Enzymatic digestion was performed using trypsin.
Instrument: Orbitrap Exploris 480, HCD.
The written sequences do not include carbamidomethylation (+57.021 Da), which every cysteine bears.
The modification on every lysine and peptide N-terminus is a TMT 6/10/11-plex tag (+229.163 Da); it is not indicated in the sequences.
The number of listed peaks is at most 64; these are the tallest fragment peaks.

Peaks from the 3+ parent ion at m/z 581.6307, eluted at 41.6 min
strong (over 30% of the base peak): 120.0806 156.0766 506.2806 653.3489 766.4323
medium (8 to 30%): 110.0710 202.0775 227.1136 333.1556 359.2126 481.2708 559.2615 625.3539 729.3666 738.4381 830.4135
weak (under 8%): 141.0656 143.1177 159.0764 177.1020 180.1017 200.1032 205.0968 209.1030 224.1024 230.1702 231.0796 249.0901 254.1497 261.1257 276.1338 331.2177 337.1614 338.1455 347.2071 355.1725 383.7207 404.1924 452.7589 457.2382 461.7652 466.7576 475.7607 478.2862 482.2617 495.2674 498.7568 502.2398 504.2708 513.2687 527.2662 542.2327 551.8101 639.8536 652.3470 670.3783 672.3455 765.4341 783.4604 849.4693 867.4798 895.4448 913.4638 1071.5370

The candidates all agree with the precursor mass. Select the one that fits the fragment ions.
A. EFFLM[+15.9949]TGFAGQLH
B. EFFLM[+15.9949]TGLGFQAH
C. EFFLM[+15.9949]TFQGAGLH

Option B, EFFLM[+15.9949]TGLGFQAH.

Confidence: 99%
Assignments: 156.0766 [y1 +H], 227.1136 [y2 +A], 355.1725 [y3 +Q], 502.2398 [y4 +F], 559.2615 [y5 +G], 672.3455 [y6 +L], 729.3666 [y7 +G], 830.4135 [y8 +T], 359.2126 [b1 +E], 506.2806 [b2 +F], 653.3489 [b3 +F], 766.4323 [b4 +L], 913.4638 [b5 +M[+15.9949]], 1071.5370 [b7 +TG], 209.1030 [y2-H2O], 337.1614 [y3-H2O], 338.1455 [y3-NH3], 542.2327 [y5-NH3], 849.4693 [b5-CH4SO], 331.2177 [a1], 478.2862 [a2], 625.3539 [a3], 738.4381 [a4], 141.0656 [internal TG-H2O], 159.0764 [internal TG], 177.1020 [internal GF-CO], 200.1032 [internal QA], 205.0968 [internal GF], 231.0796 [internal M[+15.9949]T-H2O], 249.0901 [internal M[+15.9949]T], 261.1257 [internal LM[+15.9949]], 276.1338 [internal FQ], 333.1556 [internal GFQ], 404.1924 [internal GFQA], 110.0710 [imm H], 120.0806 [imm F], 230.1702 [intact tag]